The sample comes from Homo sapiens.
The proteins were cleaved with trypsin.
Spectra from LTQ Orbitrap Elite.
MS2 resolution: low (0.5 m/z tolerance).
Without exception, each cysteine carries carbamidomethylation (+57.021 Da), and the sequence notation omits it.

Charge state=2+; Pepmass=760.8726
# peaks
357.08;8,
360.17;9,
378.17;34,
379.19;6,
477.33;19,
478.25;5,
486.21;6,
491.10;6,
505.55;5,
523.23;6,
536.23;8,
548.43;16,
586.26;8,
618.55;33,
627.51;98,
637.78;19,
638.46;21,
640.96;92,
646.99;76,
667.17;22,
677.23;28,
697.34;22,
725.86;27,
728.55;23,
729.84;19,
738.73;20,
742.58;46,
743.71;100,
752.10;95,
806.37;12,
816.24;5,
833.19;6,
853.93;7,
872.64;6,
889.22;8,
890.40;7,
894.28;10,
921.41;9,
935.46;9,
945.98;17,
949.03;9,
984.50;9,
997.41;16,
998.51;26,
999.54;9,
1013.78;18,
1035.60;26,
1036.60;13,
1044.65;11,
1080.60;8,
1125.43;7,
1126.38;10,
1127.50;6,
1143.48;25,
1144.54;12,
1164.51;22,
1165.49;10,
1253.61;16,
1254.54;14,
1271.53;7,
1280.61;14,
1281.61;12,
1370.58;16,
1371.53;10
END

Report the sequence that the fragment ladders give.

Precursor m/z 760.8726, charge 2+, neutral mass 1519.731 Da.

The y ions, taken from the C-terminus, build up from water plus a proton (19.018):
y(n) 378.17: +359.15 = an unread stretch
y(n) 477.33: +99.16 = V
y(n) 548.43: +71.10 = A
y(n) 677.23: +128.80 = E
y(n) 806.37: +129.14 = E
y(n) 921.41: +115.04 = D
y(n) 1035.60: +114.19 = N
y(n) 1164.51: +128.91 = E
How far from the last y ion to MH+? 356.23 = an unread stretch

Starting from a proton (1.007), the b series reads from the N-terminus:
b(n) 357.08: +356.07 = an unread stretch
b(n) 486.21: +129.13 = E
b(n) 1143.48: +657.27 = an unread stretch
b(n) 1271.53: +128.05 = K/Q
b(n) 1370.58: +99.05 = V
End of the b ladder to MH+ - H2O: 132.15 = an unread stretch

These steps get as far as [356.07 Da]ENDEEAV(K/Q)V[132.15 Da], leaving the gaps open.

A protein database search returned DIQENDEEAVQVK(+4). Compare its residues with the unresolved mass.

DIQ weighs 356.170, for the gap of 356.07.
K(+4) weighs 132.120, for the gap of 132.15.
Total: 1519.730 Da calculated, 1519.731 Da from the precursor.

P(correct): 0.99
Identified fragments: precursor-H2O++ (752.10) | y11++ (646.99) | y3+ (378.17) | y6+ (677.23) | y9+ (1035.60) | b10+ (1143.48) | b6-H2O+ (697.34) | y10+ (1164.51) | y4+ (477.33) | y5+ (548.43) | b11-H2O+ (1253.61) | b12+ (1370.58) | y9+ iso1 (1036.60) | y7+ (806.37) | b10+ iso1 (1144.54) | b10-NH3+ (1126.38) | y10+ iso1 (1165.49) | b12+ iso1 (1371.53) | y3-H2O+ (360.17) | y8+ (921.41) | b3+ (357.08) | b10-H2O+ (1125.43) | b11+ (1271.53) | b4+ (486.21) | b10-NH3+ iso1 (1127.50) | y3+ iso1 (379.19) | y4+ iso1 (478.25) | a7+ (816.24)